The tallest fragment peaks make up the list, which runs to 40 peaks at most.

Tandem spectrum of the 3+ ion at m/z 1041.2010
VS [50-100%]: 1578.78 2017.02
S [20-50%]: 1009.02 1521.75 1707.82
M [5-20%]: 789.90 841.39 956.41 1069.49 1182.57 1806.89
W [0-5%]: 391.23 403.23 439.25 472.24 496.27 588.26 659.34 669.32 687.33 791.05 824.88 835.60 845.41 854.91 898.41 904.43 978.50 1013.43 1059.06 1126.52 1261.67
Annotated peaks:
403.23  y3
841.39  y7
956.41  y8
1069.49  y9
1182.57  y10
1578.78  y13
789.90  y13(2+)
1707.82  y14
1806.89  y15
2017.02  y17
1009.02  y17(2+)
845.41  y14-H2O(2+)
ID: YAAISQDSGLVPIVEPE[Carbamidomethyl]ILLDGEHDIDR [outside chance, 30%] or YAAISQDSGLVPIVEPEILLDGEH[Carbamidomethyl]DIDR [outside chance, 5%]
Positional isomers that this scan does not fully resolve.
Neutral mass: 3120.581 Da

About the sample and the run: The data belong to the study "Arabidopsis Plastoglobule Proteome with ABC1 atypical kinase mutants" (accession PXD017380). Species of origin: Arabidopsis thaliana. Recorded for this sample: strain: Col-0; time: 2.5 weeks growth; medium: soil, 16 hour photoperiod. Proteins were digested with trypsin. Instrument: Q Exactive.